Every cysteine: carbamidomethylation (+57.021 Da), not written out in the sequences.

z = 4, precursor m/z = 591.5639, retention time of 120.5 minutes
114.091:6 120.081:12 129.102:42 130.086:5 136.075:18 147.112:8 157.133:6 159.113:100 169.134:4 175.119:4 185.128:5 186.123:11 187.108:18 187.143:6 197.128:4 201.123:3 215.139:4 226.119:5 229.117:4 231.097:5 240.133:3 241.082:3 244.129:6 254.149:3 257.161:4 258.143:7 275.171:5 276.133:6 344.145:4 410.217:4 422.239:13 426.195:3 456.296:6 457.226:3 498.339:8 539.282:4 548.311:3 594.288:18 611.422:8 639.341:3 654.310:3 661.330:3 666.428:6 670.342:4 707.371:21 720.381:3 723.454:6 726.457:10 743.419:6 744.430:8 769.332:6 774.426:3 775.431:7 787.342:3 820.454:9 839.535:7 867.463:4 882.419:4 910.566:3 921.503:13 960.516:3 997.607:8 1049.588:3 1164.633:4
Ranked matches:
- SVEEGKIDDILDKTILGDFQK (secure)
PTMs: none; Chemical formula: C104H171N25O37; Precursor error: -0.1 ppm; Explained intensity: 63%; Bonds covered: 11 of 20; Residues the ladder does not order: S1-V2, E3-K6, I7-L11, G17-D18
Explained peaks: a2 = 159.11; y1-H2O = 129.10; y6 = 707.37; y5 = 594.29; b2 = 187.11; y3 = 422.24; y8 = 921.50; imm(F) = 120.08; internal-GK = 186.12; y7 = 820.45; y1 = 147.11; y2-NH3 = 258.14; internal-TI-CO = 187.14; internal-DK = 244.13; internal-FQ = 276.13; y2 = 275.17; y1-NH3 = 130.09; y2-H2O = 257.16; internal-IDD = 344.15; internal-TI-H2O = 197.13; internal-TI = 215.14; internal-VE = 229.12; y10 = 1164.63; y15 2+ = 867.46; y9 = 1049.59; internal-VE-CO = 201.12; internal-IDDI = 457.23
Further peaks fit a co-eluting peptide: LASALDLPLLR/2 at m/z 591.37, with y1 = 175.12; b2 = 185.13; y4 = 498.34; y5 = 611.42; y7 = 839.54; y8 = 910.57; y9 = 997.61

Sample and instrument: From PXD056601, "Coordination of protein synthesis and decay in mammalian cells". The sample under study is from Mus musculus. Cleaved with trypsin. Spectra were recorded on Orbitrap Exploris 480 using HCD fragmentation.